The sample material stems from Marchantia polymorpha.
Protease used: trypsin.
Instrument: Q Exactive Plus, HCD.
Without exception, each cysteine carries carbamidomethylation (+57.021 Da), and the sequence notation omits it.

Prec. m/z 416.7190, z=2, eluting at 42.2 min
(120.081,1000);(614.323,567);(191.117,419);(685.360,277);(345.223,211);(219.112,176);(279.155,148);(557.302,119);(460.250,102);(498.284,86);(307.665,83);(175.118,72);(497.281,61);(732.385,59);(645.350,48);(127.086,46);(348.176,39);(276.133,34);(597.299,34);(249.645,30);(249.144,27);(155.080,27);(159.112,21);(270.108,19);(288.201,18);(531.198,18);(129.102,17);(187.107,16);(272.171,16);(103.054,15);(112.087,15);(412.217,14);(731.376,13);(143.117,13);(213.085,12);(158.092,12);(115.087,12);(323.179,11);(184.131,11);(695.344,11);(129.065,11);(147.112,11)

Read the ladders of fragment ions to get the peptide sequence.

Given a precursor m/z of 416.7190 and a charge of 2+, the neutral mass equals 831.423 Da.

y series | from C-terminus | start H2O + H+ (19.018):
y1 175.118: +156.100 = R
y2 288.201: +113.083 = L/I
y3 345.223: +57.022 = G
y4 460.250: +115.027 = D
y5 557.302: +97.052 = P
y6 614.323: +57.021 = G
y7 685.360: +71.037 = A
Step from the final y ion to the whole peptide (MH+): 147.07 = F

Reading from the N-terminal end, the b series starts at a proton (1.007):
b2 219.112: +218.105 = a gap, perhaps A + F
b3 276.133: +57.021 = G

matched_peptide = FAGPDGLR; calculated_mass = 831.424 Da. The steps do not tell L from I, so the letters chosen there are not shown by the ladders.

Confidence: 0.99
Ions assigned:
120.081	Imm-F
614.323	y6
191.117	a2
685.360	y7
345.223	y3
219.112	b2
279.155	y5 2+
557.302	y5
460.250	y4
307.665	y6 2+
175.118	y1
127.086	internal GP-CO
276.133	b3
597.299	y6-NH3
155.080	internal GP
270.108	internal GPD
288.201	y2
112.087	Imm-R-NH3
213.085	internal PD
158.092	y1-NH3
129.065	internal AG